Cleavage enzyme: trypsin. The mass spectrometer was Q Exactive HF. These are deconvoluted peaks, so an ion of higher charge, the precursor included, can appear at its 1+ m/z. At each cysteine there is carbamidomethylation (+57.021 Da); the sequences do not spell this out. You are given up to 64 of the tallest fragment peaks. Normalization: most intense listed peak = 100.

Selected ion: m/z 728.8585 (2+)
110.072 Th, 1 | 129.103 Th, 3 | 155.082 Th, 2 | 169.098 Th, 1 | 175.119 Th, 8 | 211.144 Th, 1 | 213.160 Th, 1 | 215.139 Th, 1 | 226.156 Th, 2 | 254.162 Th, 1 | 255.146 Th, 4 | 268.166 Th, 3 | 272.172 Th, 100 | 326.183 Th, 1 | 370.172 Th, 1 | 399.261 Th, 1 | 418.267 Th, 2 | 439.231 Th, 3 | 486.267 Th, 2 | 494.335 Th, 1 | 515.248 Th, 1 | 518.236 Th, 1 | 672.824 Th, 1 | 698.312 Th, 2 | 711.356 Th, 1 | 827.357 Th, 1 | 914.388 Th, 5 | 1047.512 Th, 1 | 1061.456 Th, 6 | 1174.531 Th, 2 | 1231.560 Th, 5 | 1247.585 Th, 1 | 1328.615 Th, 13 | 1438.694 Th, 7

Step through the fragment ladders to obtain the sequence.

The neutral mass of the precursor (m/z 728.8585, 2+) is 1455.702 Da.

y fragments, read from the C-terminus, starting with one water and one proton (19.018):
y1 175.119: +156.101 = R
y3 439.231: +264.112 = possibly T + Y
y? 698.312: +259.081 = possibly C(+57.02) + V, or M + Q
y? 827.357: +129.045 = E
y? 914.388: +87.031 = S
y? 1061.456: +147.068 = F
y? 1174.531: +113.075 = L/I
y? 1231.560: +57.029 = G
y? 1328.615: +97.055 = P
Step from the last y ion to MH+: 128.09 = K

That gives KPGLFSE(259.081 Da)(264.112 Da)R; these steps do not settle the rest. Mass does not tell L from I, so L stands for either.

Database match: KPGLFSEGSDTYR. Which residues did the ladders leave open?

259.081 = GSD (calculated 259.080)
264.112 = TY (calculated 264.111)
Whole peptide: calculated 1455.699 Da, measured 1455.702.

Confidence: almost certain, 99%
Peak annotations: 175.119 [y(1)], 226.156 [b(2)], 268.166 [int(PGL)], 439.231 [y(3)], 698.312 [y(6)], 827.357 [y(7)], 914.388 [y(8)], 1061.456 [y(9)], 1174.531 [y(10)], 1231.560 [y(11)], 1328.615 [y(12)]